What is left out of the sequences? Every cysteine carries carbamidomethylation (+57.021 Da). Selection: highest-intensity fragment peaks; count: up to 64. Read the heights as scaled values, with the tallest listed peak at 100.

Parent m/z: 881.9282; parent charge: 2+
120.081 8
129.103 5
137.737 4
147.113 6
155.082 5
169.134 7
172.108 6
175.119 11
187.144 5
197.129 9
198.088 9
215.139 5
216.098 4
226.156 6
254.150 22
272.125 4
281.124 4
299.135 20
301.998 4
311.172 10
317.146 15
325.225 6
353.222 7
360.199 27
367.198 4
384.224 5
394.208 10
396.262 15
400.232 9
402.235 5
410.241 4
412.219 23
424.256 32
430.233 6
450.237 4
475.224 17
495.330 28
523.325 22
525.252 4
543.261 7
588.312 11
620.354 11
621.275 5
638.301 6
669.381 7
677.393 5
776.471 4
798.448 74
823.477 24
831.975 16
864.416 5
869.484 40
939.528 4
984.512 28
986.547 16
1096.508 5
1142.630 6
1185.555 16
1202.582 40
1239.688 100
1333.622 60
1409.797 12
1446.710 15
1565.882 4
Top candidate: GSATLMW[+31.9898]DAPLLDGGAR
ID confidence: 0.90
PTMs: dioxidation on W7
Molecular formula: C75H119N21O26S
Precursor error: +3.6 ppm
Source protein: Titin (TTN, Q8WZ42)
Residues: 29390-29406
Protein's organism: Homo sapiens
Precursor neutral mass: 1761.842 Da
Order not fixed by the main ion series: G1-A3, P10-L11, G14-A16
Explained peaks: y1 at 175.119, y4 at 360.199, y5 at 475.224, y6 at 588.312, y8 at 798.448, y9 at 869.484, y10 at 984.512, y11 at 1202.582, y12 at 1333.622, y13 at 1446.710, b3 at 216.098, b4 at 317.146, b5 at 430.233, y11-NH3 at 1185.555, b3-H2O at 198.088, b4-H2O at 299.135, b5-H2O at 412.219, b6-H2O at 543.261, a5 at 402.235, internal-TL-CO at 187.144, internal-TL-H2O at 197.129, internal-TL at 215.139

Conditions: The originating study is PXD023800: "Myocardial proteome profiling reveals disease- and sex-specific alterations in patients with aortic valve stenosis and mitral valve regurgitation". In terms of species, the sample is from Homo sapiens. The sample: run type: pooled QC; method: Q Exactive HF-X, label-free data-dependent acquisition, unfractionated. Cleavage enzyme: trypsin. Fragmentation: HCD.